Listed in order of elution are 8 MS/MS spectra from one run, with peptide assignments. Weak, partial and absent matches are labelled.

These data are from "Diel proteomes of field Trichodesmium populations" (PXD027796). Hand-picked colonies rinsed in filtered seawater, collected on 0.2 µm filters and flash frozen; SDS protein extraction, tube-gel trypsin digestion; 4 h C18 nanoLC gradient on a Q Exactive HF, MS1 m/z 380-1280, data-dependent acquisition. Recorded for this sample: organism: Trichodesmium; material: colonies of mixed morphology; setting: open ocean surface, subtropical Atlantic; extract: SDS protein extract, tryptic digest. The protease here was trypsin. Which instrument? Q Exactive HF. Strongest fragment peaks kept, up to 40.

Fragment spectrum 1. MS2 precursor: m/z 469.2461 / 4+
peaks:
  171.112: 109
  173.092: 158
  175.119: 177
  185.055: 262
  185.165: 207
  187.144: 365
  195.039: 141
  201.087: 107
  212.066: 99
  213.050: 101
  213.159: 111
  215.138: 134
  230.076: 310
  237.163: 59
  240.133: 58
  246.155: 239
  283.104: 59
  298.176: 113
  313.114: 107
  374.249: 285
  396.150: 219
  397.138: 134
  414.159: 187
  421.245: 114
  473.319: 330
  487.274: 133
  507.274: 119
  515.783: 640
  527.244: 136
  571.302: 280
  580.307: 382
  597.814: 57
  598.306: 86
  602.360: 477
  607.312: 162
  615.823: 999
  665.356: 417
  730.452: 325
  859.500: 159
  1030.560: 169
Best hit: DNTTIVAEGNEKEVKAR
Estimated confidence: confident
Close rivals: none in contention
PTMs: none | Calculated mass: 1872.9541 Da
Matched peaks: internal VA = 171.11, internal AE-CO = 173.09, y1 = 175.12, internal IV-CO = 185.17, internal TI-CO = 187.14, internal AE = 201.09, b2-H2O = 212.07, b2-NH3 = 213.05, internal IV = 213.16, internal TI = 215.14, b2 = 230.08, y4^2 = 237.16, y2 = 246.16, b3-H2O = 313.11, y3 = 374.25, b4-H2O = 414.16, y7-H2O^2 = 421.25, y4 = 473.32, y8^2 = 487.27, y9-NH3^2 = 507.27, y9^2 = 515.78, b5-H2O = 527.24, y10-H2O^2 = 571.30, y10^2 = 580.31, y5 = 602.36, y11-NH3^2 = 607.31, y11^2 = 615.82, y12^2 = 665.36, y6 = 730.45, y7 = 859.50, y9 = 1030.56

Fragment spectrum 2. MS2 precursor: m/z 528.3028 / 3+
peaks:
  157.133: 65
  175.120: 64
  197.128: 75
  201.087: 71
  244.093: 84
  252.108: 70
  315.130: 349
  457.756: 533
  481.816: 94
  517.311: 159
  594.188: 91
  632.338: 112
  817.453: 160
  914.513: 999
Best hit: LKQDAIPGKDTQLR
Estimated confidence: fairly confident
Close rivals: none in contention
PTMs: none | Calculated mass: 1581.8839 Da
Matched peaks: y1 = 175.12, internal QD = 244.09, internal QDA = 315.13, y8^2 = 457.76, y4 = 517.31, y5 = 632.34, y7 = 817.45, y8 = 914.51

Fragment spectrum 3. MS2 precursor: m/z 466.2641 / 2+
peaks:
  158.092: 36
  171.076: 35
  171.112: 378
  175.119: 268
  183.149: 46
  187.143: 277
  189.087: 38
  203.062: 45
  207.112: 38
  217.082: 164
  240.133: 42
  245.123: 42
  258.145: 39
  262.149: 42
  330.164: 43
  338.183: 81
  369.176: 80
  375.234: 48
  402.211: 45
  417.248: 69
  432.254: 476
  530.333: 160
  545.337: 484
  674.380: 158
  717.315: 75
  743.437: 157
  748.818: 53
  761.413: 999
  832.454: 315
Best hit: VASELGISR
Estimated confidence: confident
Close rivals: none in contention
PTMs: none | Calculated mass: 930.5134 Da
Matched peaks: y1-NH3 = 158.09, b2 = 171.11, y1 = 175.12, internal SE-CO = 189.09, internal SE = 217.08, b3-H2O = 240.13, y2-NH3 = 245.12, b3 = 258.15, y2 = 262.15, internal SEL = 330.16, b4-H2O = 369.18, y3 = 375.23, y4 = 432.25, y5 = 545.34, y6 = 674.38, y7 = 761.41, y8 = 832.45

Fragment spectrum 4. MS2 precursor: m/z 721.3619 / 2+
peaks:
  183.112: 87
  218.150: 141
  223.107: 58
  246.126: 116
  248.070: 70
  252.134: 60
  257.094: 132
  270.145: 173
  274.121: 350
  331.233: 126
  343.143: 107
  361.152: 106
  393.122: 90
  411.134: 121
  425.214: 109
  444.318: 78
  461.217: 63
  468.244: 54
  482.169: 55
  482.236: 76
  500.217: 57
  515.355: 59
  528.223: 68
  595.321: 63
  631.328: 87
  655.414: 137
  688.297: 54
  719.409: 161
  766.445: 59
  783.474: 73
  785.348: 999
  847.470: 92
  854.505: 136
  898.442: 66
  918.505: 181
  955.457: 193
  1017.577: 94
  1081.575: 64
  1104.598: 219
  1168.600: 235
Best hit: IC[+57.0215]SYAQGM[+15.9949]ALIAK
Estimated confidence: confident
Close rivals: none in contention
PTMs: carbamidomethylation on C2 and oxidation on M8 | Calculated mass: 1440.7105 Da
Matched peaks: y2 = 218.15, a2 = 246.13, b2 = 274.12, y3 = 331.23, b3-H2O = 343.14, b3 = 361.15, internal C[+57.0215]SY-H2O = 393.12, internal C[+57.0215]SY = 411.13, y4 = 444.32, internal C[+57.0215]SYA = 482.17, y5 = 515.36, y7-CH4SO = 655.41, y7 = 719.41, y8-CH4SO = 783.47, y8 = 847.47, y9-CH4SO = 854.51, y9 = 918.51, y10-CH4SO = 1017.58, y10 = 1081.58, y11-CH4SO = 1104.60, y11 = 1168.60

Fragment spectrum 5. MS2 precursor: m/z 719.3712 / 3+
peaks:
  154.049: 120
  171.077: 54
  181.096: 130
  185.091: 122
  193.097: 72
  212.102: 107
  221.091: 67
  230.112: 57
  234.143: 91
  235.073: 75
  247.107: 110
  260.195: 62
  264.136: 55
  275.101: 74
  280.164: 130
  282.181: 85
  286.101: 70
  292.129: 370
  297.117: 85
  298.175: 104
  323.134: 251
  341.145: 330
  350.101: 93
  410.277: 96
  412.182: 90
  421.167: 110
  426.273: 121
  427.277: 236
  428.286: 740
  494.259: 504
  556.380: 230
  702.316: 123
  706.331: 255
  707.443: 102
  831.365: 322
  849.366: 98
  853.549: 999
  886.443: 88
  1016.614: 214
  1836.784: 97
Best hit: QTQASGFEYQYPTVKPALK
Estimated confidence: fairly confident
Close rivals: none in contention
PTMs: none | Calculated mass: 2155.0950 Da
Matched peaks: b2-H2O = 212.10, b2 = 230.11, y2 = 260.20, internal YQ-CO = 264.14, internal PTV-H2O = 280.16, internal PAL = 282.18, internal YQ = 292.13, internal PTV = 298.18, b3-NH3 = 341.15, y4-H2O = 410.28, b4-NH3 = 412.18, internal EYQ = 421.17, internal PTVK = 426.27, y8^2 = 427.28, y4 = 428.29, y5 = 556.38, b7-H2O = 702.32, b8-H2O = 831.37, b8 = 849.37, y8 = 853.55, y9 = 1016.61

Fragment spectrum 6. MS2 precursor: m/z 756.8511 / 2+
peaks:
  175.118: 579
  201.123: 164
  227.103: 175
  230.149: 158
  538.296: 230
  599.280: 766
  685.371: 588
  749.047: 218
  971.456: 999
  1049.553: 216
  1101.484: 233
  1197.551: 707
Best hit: LSDPEGNDFYSLR
Estimated confidence: confident
Close rivals: none in contention
PTMs: none | Calculated mass: 1511.6892 Da
Matched peaks: y1 = 175.12, b2 = 201.12, internal PE = 227.10, y4 = 538.30, y10^2 = 599.28, y5 = 685.37, y8 = 971.46, y10 = 1197.55

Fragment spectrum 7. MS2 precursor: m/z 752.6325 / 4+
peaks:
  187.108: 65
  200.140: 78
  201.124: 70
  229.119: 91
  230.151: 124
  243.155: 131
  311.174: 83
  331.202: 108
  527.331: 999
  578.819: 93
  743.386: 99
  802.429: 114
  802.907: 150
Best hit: TKTPTLDEFGSNLTQM[+15.9949]ASEGKLDPVVGR
Estimated confidence: tentative
Close rivals: none in contention
Matched peaks: internal LD-CO = 201.12, internal LD = 229.12, b2 = 230.15, b3 = 331.20, y5 = 527.33, y11^2 = 578.82, y14-NH3^2 = 743.39

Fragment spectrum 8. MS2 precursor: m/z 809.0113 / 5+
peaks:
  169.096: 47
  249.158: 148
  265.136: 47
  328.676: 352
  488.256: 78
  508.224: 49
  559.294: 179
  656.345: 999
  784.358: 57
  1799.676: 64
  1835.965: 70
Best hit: YIC[+57.0215]YALLAGDASVLNDRC[+57.0215]LNGLKETYAALGVPAGNAAR
Estimated confidence: tentative
Close rivals: none in contention
Matched peaks: internal PA = 169.10, a2 = 249.16, y7^2 = 328.68, y5 = 488.26, internal IC[+57.0215]YA = 508.22, y6 = 559.29, y7 = 656.35